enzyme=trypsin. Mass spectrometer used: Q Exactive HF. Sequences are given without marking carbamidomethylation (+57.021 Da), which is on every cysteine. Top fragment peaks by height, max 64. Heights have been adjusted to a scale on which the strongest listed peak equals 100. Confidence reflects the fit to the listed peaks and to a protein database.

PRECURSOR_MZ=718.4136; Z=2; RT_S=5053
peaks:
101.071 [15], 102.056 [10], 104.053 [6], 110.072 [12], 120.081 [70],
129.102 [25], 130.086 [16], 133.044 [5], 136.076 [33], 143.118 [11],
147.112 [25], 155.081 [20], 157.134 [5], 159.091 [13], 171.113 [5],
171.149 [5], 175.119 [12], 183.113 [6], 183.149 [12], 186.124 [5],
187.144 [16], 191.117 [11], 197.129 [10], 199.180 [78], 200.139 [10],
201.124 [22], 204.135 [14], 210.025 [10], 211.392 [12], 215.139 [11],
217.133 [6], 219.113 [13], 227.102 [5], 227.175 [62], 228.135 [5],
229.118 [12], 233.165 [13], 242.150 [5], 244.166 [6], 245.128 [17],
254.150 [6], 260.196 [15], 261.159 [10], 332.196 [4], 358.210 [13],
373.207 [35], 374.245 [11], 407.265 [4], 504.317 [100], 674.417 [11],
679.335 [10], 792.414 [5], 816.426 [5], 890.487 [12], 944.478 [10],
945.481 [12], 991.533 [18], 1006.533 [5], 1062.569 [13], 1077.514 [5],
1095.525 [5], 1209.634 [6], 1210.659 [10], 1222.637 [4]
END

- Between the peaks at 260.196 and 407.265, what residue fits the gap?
  The spacing comes out at 147.069. That corresponds to phenylalanine (F), residue mass 147.068.

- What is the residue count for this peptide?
  Residue count: 13.

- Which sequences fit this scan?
    ILFATSEAVPFIK | 99%

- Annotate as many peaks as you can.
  {"102.056": "immonium E", "120.081": "immonium F", "129.102": "y1-H2O", "130.086": "y1-NH3", "143.118": "internal AV-CO", "147.112": "y1", "171.113": "internal AV", "191.117": "internal FA-CO", "197.129": "internal VP", "199.180": "a2", "217.133": "internal PF-CO", "219.113": "internal FA", "227.175": "b2", "233.165": "internal LF-CO", "245.128": "internal PF", "260.196": "y2", "261.159": "internal LF", "332.196": "internal LFA", "358.210": "internal PFI", "374.245": "b3", "407.265": "y3", "504.317": "y4", "674.417": "y6", "890.487": "y8", "991.533": "y9", "1062.569": "y10", "1209.634": "y11"}